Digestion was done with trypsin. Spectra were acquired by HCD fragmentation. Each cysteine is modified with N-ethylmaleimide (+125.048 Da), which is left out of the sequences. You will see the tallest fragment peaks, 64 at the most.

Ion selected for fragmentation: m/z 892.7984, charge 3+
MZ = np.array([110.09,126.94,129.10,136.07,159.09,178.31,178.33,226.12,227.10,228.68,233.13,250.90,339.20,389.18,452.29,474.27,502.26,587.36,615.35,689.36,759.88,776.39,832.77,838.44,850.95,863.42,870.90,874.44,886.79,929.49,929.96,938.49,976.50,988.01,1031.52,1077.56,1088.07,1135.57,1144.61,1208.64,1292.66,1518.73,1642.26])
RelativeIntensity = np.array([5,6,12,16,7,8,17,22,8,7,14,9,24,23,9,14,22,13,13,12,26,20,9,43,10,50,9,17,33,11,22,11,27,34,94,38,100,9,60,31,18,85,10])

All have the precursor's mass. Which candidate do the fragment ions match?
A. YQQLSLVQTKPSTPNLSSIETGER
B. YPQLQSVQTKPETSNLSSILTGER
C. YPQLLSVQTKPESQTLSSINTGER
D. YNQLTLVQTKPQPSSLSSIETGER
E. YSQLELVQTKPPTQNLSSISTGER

C
The number of matched b and y ions is 0 for A, 5 for B, 19 for C, 0 for D and 1 for E.

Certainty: very high, 99%
Marked peaks: 136.07 immonium Y; 226.12 int(PQ); 227.10 int(PE); 233.13 a2+; 339.20 int(PQL); 389.18 b3+; 452.29 int(PQLL); 474.27 a4+; 502.26 b4+; 587.36 a5+; 615.35 b5+; 689.36 y6+; 759.88 y14++; 776.39 y7+; 838.44 y23+++; 850.95 b15++; 863.42 y8+; 874.44 y16++; 886.79 prec-H2O+++; 929.96 y17-NH3++; 938.49 y17++; 976.50 y9+; 988.01 y18++; 1031.52 y19++; 1077.56 y10+; 1088.07 y20++; 1144.61 y21++; 1208.64 y22++; 1292.66 y12+; 1518.73 y14+